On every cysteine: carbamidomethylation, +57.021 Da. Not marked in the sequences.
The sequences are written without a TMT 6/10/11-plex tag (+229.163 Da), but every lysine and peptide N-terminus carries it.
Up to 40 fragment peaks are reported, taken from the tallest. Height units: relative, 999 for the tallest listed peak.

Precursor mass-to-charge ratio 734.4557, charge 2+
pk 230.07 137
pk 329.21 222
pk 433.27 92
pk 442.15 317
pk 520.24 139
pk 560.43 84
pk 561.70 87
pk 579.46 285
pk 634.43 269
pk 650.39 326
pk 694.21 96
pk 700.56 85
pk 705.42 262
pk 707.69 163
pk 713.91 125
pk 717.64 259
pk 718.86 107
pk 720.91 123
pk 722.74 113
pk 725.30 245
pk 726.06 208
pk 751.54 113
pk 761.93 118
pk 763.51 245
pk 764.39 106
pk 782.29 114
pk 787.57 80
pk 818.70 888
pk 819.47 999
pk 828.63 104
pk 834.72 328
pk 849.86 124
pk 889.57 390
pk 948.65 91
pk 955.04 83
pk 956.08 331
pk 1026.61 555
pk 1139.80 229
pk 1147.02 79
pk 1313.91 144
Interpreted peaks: y2 +GK = 433.27, y3 +S = 520.24, y4 +N = 634.43, y5 +A = 705.42, y6 +I = 818.70, y7 +A = 889.57, y8 +H = 1026.61, y9 +I = 1139.80, b1 +V = 329.21, b2 +I = 442.15, b3 +H = 579.46, b4 +A = 650.39, b5 +I = 763.51, b6 +A = 834.72, b7 +N = 948.65, parent-H2O++ = 725.30, b5 M+1 = 764.39
Possible sequences:
1) VIHAIANSGK | 99%
Precursor error: -0.4 ppm | Backbone bonds with an ion: 8 of 9 | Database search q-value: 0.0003 | From protein: Poly(A)-specific ribonuclease PARN (PARN, O95453) | Residues: 273-282

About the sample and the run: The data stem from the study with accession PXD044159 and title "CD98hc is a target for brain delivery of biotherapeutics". The origin of the sample is Homo sapiens. Proteins were proteolysed with trypsin. Spectra were acquired by CID fragmentation; the instrument was Orbitrap Fusion. The fragment scans are low resolution (about ±0.5 m/z).